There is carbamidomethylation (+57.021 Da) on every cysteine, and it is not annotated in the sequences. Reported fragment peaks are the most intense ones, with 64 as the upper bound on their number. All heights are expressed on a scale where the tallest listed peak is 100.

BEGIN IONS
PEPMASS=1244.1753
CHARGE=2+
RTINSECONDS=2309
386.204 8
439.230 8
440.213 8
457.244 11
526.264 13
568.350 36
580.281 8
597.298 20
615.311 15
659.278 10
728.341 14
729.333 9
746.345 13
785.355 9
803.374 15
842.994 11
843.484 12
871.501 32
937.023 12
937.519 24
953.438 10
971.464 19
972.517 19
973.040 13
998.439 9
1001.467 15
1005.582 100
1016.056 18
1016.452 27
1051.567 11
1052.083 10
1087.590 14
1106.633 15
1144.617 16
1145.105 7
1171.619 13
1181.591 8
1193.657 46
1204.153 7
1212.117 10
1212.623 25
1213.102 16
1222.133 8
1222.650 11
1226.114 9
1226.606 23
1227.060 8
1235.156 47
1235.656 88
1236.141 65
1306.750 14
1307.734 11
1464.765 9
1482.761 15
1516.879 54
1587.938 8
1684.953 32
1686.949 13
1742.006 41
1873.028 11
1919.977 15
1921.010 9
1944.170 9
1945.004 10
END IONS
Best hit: SLNAASAMGPAPLISTPPSRPPQVK (confident, 99%)
Mods: none | Chemical formula: C109H183N31O33S | Monoisotopic mass: 2486.3315 Da | Mass error: +1.8 ppm | Explained intensity: 67% | Backbone bonds with an ion: 12 of 24
Peak labels:
ion	m/z
y5	568.350
y9	1005.582
y10 +T	1106.633
y11 +S	1193.657
y12 +I	1306.750
y14 +PL	1516.879
y15 +A	1587.938
y16 +P	1684.953
y16 2+	842.994
y17 +G	1742.006
y17 2+	871.501
y18 +M	1873.028
y18 2+	937.023
y20 2+ +SA	1016.056
y21 2+ +A	1051.567
b4	386.204
b5 +A	457.244
b7 +SA	615.311
b8 +M	746.345
b9 +G	803.374
b11 +PA	971.464
b13 +PL	1181.591
b16 +IST	1482.761
b20	1919.977
b5-H2O	439.230
b5-NH3	440.213
b6-H2O	526.264
b7-H2O	597.298
b8-H2O	728.341
b8-NH3	729.333
b9-H2O	785.355
b11-H2O	953.438
b16-H2O	1464.765
parent-H2O 2+	1235.156
parent-NH3 2+	1235.656
y18 2+ iso1	937.519

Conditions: The sample: run type: standard. The data were collected using HCD fragmentation. No biological sample was used; the peptides were synthesised.